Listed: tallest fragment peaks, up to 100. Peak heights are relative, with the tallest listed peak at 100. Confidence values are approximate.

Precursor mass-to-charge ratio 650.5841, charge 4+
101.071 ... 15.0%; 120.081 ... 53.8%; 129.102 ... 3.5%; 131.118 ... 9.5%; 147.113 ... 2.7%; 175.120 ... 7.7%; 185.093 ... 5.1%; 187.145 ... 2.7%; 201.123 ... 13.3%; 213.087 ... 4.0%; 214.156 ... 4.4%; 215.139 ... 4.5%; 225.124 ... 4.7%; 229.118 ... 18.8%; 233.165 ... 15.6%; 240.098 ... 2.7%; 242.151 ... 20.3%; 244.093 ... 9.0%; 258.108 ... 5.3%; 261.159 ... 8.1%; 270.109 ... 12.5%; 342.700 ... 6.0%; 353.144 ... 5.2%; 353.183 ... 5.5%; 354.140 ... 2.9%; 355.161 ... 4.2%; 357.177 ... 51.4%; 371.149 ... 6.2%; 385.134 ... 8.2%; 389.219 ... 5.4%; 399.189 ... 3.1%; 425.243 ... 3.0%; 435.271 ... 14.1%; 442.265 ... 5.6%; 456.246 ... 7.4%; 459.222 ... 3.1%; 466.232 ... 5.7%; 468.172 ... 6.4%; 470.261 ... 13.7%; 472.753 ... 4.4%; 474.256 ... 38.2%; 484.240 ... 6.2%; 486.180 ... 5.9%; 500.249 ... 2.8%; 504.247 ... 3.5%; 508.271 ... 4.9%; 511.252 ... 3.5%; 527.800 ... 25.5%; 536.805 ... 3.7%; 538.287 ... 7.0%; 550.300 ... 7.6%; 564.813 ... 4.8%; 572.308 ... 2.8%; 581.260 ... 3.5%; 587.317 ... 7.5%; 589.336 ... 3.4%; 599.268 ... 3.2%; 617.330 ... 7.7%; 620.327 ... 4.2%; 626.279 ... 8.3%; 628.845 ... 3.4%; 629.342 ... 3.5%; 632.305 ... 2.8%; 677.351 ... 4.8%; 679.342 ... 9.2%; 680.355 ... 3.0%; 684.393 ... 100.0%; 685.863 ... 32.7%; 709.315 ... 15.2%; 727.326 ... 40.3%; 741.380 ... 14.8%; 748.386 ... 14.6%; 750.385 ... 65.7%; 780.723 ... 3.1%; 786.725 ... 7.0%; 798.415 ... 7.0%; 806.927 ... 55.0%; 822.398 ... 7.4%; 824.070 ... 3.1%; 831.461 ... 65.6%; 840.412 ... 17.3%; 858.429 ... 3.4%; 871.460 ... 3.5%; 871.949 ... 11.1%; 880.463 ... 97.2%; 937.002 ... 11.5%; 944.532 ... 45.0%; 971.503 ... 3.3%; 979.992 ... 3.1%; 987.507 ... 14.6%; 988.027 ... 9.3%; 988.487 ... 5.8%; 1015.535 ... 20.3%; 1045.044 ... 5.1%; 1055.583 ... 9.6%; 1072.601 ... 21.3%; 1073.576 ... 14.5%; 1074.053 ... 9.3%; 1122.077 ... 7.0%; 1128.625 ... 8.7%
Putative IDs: {"IQDPGDTIFLENQLAHKEDFIR": 0.99}
Cleavages seen: 17 of 21; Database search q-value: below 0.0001; Measured neutral mass: 2598.307 Da; Order not shown by the fragments: I1-Q2, P4-G5, H16-K17, F20-I21
Fragment matches:
175.120  y1
435.271  y3
550.300  y4
679.342  y5
472.753  y7++
1015.535  y8
508.271  y8++
1128.625  y9
564.813  y9++
628.845  y10++
685.863  y11++
750.385  y12++
806.927  y13++
538.287  y13+++
880.463  y14++
937.002  y15++
1045.044  y17++
1122.077  y19++
748.386  y19+++
786.725  y20+++
242.151  b2
357.177  b3
511.252  b5
626.279  b6
727.326  b7
840.412  b8
620.327  y10-NH3++
677.351  y11-NH3++
741.380  y12-H2O++
798.415  y13-NH3++
871.460  y14-H2O++
871.949  y14-NH3++
225.124  b2-NH3
709.315  b7-H2O
822.398  b8-H2O
214.156  a2
185.093  DP-CO internal
187.145  TI-CO internal
213.087  DP internal
215.139  TI internal
233.165  IF-CO internal
244.093  QD internal
261.159  IF internal
270.109  DPG internal
385.134  DPGD internal
484.240  PGDTI internal
504.247  FLEN internal
101.071  immonium Q
120.081  immonium F
629.342  y10++ M+1
Likely interfering peptide: VEQLFPLPTEK [z=2] - y1 147.113, b2 229.118, b4 470.261, y4 474.256, b5 617.330, y6 684.393, y7 831.461, y9 1072.601

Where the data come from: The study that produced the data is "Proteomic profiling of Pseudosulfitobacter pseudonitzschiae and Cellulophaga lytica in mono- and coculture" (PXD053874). The study covers Cellulophaga lytica and Pseudosulfitobacter pseudonitzschiae. The sample: material: cells from agar colonies; medium: RMAR agar (1.2% agar). Proteins were subjected to digestion with trypsin. The measurements used Orbitrap Exploris 480 as the mass spectrometer and HCD for fragmentation.